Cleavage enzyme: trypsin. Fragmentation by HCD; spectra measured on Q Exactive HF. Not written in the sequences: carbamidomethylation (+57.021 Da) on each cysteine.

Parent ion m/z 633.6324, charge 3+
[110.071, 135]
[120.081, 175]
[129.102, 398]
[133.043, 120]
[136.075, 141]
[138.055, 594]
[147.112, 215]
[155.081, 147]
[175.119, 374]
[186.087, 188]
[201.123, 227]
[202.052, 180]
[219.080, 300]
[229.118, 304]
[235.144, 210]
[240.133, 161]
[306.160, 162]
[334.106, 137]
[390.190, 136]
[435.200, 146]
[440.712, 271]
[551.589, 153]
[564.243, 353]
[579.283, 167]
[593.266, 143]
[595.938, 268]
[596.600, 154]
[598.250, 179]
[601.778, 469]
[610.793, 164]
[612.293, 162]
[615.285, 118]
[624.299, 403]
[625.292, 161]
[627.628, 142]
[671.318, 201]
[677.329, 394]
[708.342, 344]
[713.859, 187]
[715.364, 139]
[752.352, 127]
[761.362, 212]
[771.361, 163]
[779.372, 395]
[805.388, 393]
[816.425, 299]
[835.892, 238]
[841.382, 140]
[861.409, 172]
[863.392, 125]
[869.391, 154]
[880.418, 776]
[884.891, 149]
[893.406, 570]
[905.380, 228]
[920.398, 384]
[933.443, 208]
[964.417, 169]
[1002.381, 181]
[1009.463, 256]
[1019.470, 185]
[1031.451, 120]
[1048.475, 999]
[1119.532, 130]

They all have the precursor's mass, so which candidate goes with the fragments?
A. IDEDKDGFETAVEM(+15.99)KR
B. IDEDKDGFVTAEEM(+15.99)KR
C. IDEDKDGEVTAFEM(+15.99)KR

IDEDKDGFVTAEEM(+15.99)KR, candidate B. The b and y ion matches total 8 for A, 14 for B and 7 for C.

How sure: 99%
Marked peaks: immonium F 120.081; y1 175.119; a2 201.123; b2 229.118; y6^2 390.190; y7^2 440.712; y4 579.283; y15^3 595.938; precursor-H2O^3 627.628; y5 708.342; y12^2 713.859; y6-H2O 761.362; y13^2 771.361; y6 779.372; y7-CH4SO 816.425; y14^2 835.892; y7-NH3 863.392; y7 880.418; y15-NH3^2 884.891; y15^2 893.406; b8 920.398; b9 1019.470